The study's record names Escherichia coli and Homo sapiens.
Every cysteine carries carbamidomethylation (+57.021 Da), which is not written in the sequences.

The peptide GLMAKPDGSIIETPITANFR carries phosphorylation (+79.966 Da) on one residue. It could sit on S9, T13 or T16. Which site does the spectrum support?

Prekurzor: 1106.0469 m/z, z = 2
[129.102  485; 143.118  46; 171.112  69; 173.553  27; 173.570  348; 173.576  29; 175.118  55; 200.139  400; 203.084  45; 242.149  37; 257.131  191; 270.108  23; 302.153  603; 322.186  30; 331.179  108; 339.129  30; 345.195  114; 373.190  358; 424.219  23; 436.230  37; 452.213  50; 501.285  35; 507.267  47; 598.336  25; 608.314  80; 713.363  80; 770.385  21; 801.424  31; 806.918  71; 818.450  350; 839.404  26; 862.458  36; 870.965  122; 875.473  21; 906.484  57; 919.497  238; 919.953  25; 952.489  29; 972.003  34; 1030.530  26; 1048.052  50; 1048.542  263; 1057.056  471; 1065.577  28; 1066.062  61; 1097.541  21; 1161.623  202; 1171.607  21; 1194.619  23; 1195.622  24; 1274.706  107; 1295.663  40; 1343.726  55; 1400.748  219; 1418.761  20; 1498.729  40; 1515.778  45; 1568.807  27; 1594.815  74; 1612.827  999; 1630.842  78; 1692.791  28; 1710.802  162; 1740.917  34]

Compatible with y8 at 919.497, y9 at 1048.542 and y10 at 1161.623: S9. Not compatible: T13. ion(s): y7 at 818.450, y8 at 919.497 and y9 at 1048.542 | fits: S9 | does not fit: T16. Result: site S9, GLMAKPDGS(+79.97)IIETPITANFR.

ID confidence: very strong, 99%
Ions assigned: {"175.118": "y1", "322.186": "y2", "436.230": "y3", "507.267": "y4", "608.314": "y5", "818.450": "y7", "919.497": "y8", "1048.542": "y9", "1161.623": "y10", "1274.706": "y11", "1498.729": "y13", "1710.802": "y15", "919.953": "y16(2+)", "171.112": "b2", "302.153": "b3", "373.190": "b4", "501.285": "b5", "598.336": "b6", "713.363": "b7", "770.385": "b8", "801.424": "y7-17", "1030.530": "y9-18", "1343.726": "y12-98", "1400.748": "y13-98", "1515.778": "y14-98", "1612.827": "y15-98", "1692.791": "y15-18", "806.918": "y15-98(2+)", "1740.917": "y16-98", "870.965": "y16-98(2+)", "906.484": "y17-98(2+)", "972.003": "y18-98(2+)", "839.404": "b9-98", "952.489": "b10-98", "1065.577": "b11-98", "1194.619": "b12-98", "1295.663": "b13-98", "143.118": "a2", "345.195": "a4", "1057.056": "parent-98(2+)", "1097.541": "parent-17(2+)", "200.139": "int. AK", "203.084": "int. MA", "270.108": "int. PDG", "331.179": "int. MAK", "1195.622": "b12-98+i"}